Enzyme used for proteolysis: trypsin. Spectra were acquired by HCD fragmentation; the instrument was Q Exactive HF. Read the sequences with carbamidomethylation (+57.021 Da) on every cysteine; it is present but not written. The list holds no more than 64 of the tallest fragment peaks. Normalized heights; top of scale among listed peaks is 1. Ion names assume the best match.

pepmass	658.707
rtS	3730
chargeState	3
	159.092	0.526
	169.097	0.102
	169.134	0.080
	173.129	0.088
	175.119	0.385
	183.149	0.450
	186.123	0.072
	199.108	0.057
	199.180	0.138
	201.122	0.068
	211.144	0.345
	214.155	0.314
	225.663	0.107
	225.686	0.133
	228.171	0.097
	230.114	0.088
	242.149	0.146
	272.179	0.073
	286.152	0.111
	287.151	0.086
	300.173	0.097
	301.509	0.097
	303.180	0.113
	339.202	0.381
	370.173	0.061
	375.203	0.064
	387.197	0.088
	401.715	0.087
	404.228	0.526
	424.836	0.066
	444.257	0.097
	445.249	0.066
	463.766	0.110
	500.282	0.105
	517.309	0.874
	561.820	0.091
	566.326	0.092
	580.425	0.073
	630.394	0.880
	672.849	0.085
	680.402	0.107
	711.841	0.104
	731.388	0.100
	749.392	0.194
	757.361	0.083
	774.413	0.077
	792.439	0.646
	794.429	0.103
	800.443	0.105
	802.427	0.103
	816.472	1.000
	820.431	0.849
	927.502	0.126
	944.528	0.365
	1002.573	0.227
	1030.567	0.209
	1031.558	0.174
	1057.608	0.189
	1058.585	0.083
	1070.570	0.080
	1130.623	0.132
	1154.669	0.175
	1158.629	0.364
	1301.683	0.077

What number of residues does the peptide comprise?
It contains 17 residues.

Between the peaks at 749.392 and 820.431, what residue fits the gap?
That is a gap of 71.039, so it matches alanine (A) (residue mass 71.037).

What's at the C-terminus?
That is arginine (R).

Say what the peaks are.
y1 at 175.119, y2 at 303.180, y3 at 404.228, y4 at 517.309, y5 at 630.394, y6 at 816.472, y7 at 944.528, y8 at 1057.608, y9 at 1154.669, y14++ at 792.439, b7 at 749.392, b7++ at 375.203, b8 at 820.431, b10 at 1030.567, b11 at 1158.629, b12++ at 672.849, y2-NH3 at 286.152, y3-NH3 at 387.197, y4-NH3 at 500.282, y7-NH3 at 927.502, y7-H2O++ at 463.766, b2-NH3 at 287.151, b7-H2O at 731.388, b8-H2O at 802.427, b8-H2O++ at 401.715, a10 at 1002.573, int(AP) at 169.097, int(SL-CO) at 173.129, int(PL-CO) at 183.149, int(SL) at 201.122, int(PL) at 211.144, int(LQ-CO) at 214.155, int(TQ) at 230.114, int(LQ) at 242.149, int(WL) at 300.173, int(PLQ) at 339.202, Imm-W at 159.092

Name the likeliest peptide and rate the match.
FRSLTGSAPLQWLITQR
Reliability: 99%
Also possible: -

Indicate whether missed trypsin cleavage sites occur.
1 (after R2).